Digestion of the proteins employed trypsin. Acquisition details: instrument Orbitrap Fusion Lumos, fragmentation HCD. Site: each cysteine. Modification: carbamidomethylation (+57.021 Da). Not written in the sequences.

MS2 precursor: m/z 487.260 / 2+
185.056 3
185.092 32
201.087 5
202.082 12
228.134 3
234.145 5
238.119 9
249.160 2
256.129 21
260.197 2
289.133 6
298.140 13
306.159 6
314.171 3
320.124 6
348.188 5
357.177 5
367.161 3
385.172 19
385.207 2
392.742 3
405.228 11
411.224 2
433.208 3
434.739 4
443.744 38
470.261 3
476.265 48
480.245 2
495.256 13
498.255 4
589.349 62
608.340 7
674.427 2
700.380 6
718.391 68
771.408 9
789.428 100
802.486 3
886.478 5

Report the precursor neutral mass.
972.505 Da, i.e. (m/z − 1.00728) × 2.

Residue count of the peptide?
9 residues.

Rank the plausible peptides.
1. SPAEIAVMR, probability 99%

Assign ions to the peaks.
306.159 = y2+ | 405.228 = y3+ | 476.265 = y4+ | 589.349 = y5+ | 718.391 = y6+ | 789.428 = y7+ | 886.478 = y8+ | 443.744 = y8++ | 185.092 = b2+ | 256.129 = b3+ | 385.172 = b4+ | 498.255 = b5+ | 289.133 = y2-NH3+ | 700.380 = y6-H2O+ | 434.739 = y8-H2O++ | 238.119 = b3-H2O+ | 367.161 = b4-H2O+ | 480.245 = b5-H2O+ | 228.134 = a3+ | 357.177 = a4+ | 470.261 = a5+ | 201.087 = int. AE | 298.140 = int. PAE | 314.171 = int. AEI | 385.207 = int. AEIA | 411.224 = int. PAEI

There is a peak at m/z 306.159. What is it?
m/z 306.159 is assigned as y2+, that is, the last 2 residues (MR), charge 1+.

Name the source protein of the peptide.
Xaa-Pro aminopeptidase (CTHT_0040650, G0SA15, Chaetomium thermophilum), residues 230 to 238.

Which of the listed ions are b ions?
b2, b3, b4 and b5.

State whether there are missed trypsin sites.
None.